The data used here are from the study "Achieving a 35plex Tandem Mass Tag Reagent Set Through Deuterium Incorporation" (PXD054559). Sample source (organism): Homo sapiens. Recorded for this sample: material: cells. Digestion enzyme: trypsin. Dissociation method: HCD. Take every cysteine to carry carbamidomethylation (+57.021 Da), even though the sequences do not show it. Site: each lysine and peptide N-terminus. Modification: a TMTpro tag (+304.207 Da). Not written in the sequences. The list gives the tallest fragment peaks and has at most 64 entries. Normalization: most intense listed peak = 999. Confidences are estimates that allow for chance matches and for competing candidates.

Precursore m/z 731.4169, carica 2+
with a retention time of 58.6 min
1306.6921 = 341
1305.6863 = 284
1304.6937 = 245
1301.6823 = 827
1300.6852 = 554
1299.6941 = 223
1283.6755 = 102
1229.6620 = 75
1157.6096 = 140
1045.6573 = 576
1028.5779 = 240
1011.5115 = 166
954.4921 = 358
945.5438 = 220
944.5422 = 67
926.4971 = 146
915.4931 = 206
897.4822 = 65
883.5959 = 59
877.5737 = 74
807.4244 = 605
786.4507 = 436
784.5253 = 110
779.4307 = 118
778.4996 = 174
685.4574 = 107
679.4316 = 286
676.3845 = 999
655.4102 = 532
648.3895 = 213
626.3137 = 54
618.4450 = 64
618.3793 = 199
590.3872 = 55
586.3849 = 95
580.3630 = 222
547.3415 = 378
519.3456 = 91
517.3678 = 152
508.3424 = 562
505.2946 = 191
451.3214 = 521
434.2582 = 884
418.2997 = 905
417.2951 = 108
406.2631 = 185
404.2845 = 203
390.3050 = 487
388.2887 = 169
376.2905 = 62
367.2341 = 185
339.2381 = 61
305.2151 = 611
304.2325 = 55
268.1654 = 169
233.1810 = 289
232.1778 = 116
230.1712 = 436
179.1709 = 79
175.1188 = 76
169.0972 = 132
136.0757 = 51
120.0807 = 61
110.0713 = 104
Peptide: ELEMFGK 99%
Modifications: only the fixed ones
Formula: C54[13C]14H110N10[15N]4O18S
Precursor error: -0.1 ppm
Matched intensity: 45%
Protein: Inactive tyrosine-protein kinase 7 (PTK7, Q13308)
Location: 846-852
Protein's organism: Homo sapiens
Neutral mass: 1460.819 Da
Stretches of unproven order: none
Labelled peaks: y1 451.3214 | y2 508.3424 | y3 655.4102 | y4 786.4507 | y5 915.4931 | y6 1028.5779 | b1 434.2582 | b2 547.3415 | b3 676.3845 | b4 807.4244 | b5 954.4921 | b6 1011.5115 | y5-H2O 897.4822 | a1 406.2631 | a2 519.3456 | a3 648.3895 | a4 779.4307 | a5 926.4971 | imm. F 120.0807 | intact tag 305.2151
Likely also present: IPAVVVEK (2+), giving y2 580.3630 | b3 586.3849 | y3 679.4316 | b4 685.4574 | y4 778.4996 | b5 784.5253 | y5 877.5737 | b6 883.5959 | y7 1045.6573